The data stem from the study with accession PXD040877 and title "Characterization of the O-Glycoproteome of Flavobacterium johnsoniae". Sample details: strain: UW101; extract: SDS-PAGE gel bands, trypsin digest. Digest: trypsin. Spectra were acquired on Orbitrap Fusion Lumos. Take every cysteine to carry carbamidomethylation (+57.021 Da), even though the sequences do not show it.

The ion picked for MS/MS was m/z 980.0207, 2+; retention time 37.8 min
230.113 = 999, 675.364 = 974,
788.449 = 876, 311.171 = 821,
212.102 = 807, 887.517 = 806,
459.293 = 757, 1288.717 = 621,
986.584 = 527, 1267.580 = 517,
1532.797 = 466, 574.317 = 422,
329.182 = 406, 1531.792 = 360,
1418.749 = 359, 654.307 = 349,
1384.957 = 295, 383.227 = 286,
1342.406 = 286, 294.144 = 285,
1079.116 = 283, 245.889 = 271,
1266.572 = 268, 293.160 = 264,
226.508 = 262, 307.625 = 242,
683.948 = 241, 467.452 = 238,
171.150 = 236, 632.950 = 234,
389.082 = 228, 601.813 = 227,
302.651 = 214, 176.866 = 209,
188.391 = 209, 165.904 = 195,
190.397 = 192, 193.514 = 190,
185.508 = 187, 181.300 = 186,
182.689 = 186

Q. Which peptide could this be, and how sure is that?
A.
  QTVVNESNTVVLTDAQLK (confidence 0.99)

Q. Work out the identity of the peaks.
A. y4 = 459.293; y5 = 574.317; y6 = 675.364; y7 = 788.449; y8 = 887.517; y9 = 986.584; y12 = 1288.717; y14 = 1531.792; b2 = 230.113; b3 = 329.182; b2-H2O = 212.102; b3-H2O = 311.171; b6-NH3 = 654.307; y14 isotope = 1532.797

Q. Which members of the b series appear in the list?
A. b2 and b3.

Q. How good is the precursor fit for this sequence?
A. We calculate m/z 980.0233, so the error is -2.6 ppm.

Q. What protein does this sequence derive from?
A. Efflux transporter, RND family, MFP subunit (Fjoh_4463, A5FBF0), residues 41 to 58.

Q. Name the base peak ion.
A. What appears at m/z 230.113 is b2, namely the first 2 residues (QT), charge 1+.